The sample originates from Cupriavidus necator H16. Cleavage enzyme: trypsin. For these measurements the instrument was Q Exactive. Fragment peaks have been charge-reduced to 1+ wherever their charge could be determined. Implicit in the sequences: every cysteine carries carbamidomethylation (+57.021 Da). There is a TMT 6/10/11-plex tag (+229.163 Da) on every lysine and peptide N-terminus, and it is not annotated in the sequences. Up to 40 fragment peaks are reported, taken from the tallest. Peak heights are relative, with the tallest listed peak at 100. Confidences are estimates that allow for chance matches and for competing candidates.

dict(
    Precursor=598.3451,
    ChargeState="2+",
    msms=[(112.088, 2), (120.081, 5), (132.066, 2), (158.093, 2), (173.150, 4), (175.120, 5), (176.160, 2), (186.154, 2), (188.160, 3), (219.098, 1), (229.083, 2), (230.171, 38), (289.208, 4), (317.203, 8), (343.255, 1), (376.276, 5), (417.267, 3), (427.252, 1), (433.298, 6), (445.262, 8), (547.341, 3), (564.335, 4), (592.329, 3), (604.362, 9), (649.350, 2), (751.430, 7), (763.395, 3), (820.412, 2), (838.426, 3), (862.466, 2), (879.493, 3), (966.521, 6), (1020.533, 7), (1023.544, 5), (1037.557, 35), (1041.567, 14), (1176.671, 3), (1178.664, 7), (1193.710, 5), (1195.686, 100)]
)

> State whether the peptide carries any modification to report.
The answer is no.

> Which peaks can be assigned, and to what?
376.276 y1 +K, 433.298 y2 +G, 547.341 y3 +N, 604.362 y4 +G, 751.430 y5 +F, 879.493 y6 +Q, 317.203 b1 +S, 445.262 b2 +Q, 592.329 b3 +F, 649.350 b4 +G, 763.395 b5 +N, 820.412 b6 +G, 862.466 y6-NH3, 427.252 b2-H2O, 289.208 a1, 417.267 a2, 564.335 a3, 1195.686 precursor, 120.081 immonium F, 230.171 tag ion

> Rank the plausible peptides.
1. SQFGNGK (prob. 0.99)

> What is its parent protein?
peptidylprolyl isomerase (H16_A1514, Q0KBH5), residues 123 to 129.

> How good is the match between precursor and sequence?
Taking 598.3454 as the calculated m/z, the error equals -0.5 ppm.

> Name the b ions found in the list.
b1, b2, b3, b4, b5 and b6.

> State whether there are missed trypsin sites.
Count: 0.